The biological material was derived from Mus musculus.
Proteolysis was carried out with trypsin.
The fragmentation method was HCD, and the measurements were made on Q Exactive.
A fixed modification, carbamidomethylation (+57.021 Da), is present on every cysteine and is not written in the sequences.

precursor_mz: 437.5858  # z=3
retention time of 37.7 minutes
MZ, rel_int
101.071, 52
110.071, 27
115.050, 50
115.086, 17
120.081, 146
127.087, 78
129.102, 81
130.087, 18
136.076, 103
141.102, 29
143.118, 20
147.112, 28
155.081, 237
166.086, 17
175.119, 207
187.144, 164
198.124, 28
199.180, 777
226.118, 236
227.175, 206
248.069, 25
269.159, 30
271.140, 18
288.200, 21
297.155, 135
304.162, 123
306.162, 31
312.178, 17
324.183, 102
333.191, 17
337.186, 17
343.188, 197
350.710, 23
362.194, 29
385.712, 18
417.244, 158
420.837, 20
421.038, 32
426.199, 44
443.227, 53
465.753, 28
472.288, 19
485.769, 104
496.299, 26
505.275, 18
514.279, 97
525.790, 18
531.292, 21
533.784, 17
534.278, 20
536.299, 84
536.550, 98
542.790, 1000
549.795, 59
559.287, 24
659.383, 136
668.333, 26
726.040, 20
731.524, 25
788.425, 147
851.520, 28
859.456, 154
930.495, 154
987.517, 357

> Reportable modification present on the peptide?
Yes, the peptide has a diglycine remnant of ubiquitin on K8.

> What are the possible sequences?
IIPGAAEK(gg)IER (99%)

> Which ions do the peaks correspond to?
175.12 = y(1), 304.16 = y(2), 417.24 = y(3), 659.38 = y(4), 788.43 = y(5), 859.46 = y(6), 930.50 = y(7), 465.75 = y(7)^2+, 987.52 = y(8), 542.79 = y(9)^2+, 362.19 = y(9)^3+, 227.18 = b(2), 385.71 = y(5)-H2O^2+, 533.78 = y(9)-H2O^2+, 534.28 = y(9)-NH3^2+, 199.18 = a(2), 127.09 = internal PG-CO, 155.08 = internal PG, 226.12 = internal PGA, 297.16 = internal PGAA, 426.20 = internal PGAAE, 443.23 = internal AEK(gg), 668.33 = internal PGAAEK(gg)